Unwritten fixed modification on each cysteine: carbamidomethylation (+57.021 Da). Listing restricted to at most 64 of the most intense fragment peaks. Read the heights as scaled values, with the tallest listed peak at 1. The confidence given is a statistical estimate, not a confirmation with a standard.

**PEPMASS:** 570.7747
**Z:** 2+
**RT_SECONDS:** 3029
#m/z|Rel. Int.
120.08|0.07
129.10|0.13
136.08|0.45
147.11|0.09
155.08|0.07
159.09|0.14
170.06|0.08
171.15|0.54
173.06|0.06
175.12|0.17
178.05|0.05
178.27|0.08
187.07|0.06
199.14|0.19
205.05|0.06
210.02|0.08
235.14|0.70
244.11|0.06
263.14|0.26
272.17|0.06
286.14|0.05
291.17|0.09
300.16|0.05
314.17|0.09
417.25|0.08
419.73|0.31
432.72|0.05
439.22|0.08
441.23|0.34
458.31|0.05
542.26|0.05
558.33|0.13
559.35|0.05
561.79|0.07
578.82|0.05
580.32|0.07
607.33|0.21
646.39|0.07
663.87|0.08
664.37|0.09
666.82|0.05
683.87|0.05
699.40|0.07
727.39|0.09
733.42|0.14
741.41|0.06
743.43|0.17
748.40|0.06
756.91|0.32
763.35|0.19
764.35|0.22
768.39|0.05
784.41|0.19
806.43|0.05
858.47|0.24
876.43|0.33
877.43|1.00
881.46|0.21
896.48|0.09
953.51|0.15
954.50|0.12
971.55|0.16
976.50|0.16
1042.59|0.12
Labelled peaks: 175.12 (y1), 580.32 (y4), 727.39 (y5), 784.41 (y6), 881.46 (y7), 441.23 (y7²⁺), 173.06 (b2), 432.72 (y7-NH3²⁺), 120.08 (imm(F))
Possible identities:
  DGSPGFSK(carb)FR (prob. 0.40)

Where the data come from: Organism: Mus musculus. Conditions of this sample: material: liver; time: adult; extract: 80S ribosome (monosome) proteins. Proteins were digested with trypsin. Tandem mass spectra were obtained on Orbitrap Fusion Lumos by means of HCD fragmentation.